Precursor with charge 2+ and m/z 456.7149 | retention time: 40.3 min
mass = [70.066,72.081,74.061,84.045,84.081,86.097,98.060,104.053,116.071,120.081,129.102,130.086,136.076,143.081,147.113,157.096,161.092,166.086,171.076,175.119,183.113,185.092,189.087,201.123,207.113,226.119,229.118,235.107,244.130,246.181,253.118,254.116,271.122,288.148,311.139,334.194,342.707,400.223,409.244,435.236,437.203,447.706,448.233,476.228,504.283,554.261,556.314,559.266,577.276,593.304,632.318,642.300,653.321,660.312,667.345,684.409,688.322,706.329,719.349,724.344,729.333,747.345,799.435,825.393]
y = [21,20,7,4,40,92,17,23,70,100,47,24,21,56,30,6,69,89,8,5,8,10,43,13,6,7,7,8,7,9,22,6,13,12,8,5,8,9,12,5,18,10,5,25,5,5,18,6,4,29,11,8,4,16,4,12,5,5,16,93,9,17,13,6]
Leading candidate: STMRPSSF, 99%
Mods: none
Precursor error: -2.0 ppm
Explained intensity: 52%
Organism: Segatella baroniae
Precursor neutral mass: 911.415 Da
Specificity: one end was not made by the enzyme
Matched peaks: 120.081 [Imm-F], 724.344 [y6], 166.086 [y1], 161.092 [a2], 189.087 [b2], 593.304 [y5], 476.228 [b4], 104.053 [Imm-M], 253.118 [y2], 70.066 [Imm-P], 437.203 [y4], 747.345 [b7], 660.312 [b6], 719.349 [a7], 288.148 [y5-H2O(2+)], 632.318 [a6], 185.092 [PS internal], 447.706 [precursor-H2O(2+)], 729.333 [b7-H2O], 171.076 [b2-H2O], 642.300 [b6-H2O], 235.107 [y2-H2O], 74.061 [Imm-T], 825.393 [y7], 157.096 [PS-CO internal], 706.329 [y6-H2O], 448.233 [a4]

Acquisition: Sample species: Segatella baroniae B14. Protein extraction, SDS-PAGE, in-gel tryptic digest, STAGE tips; nano-LC (C18, 110 min gradient) on Q Exactive HF-X, label-free quantification with MaxQuant. The sample: strain: B14; material: cells; medium: M2-B. The protease used was trypsin. Fragmentation type: HCD.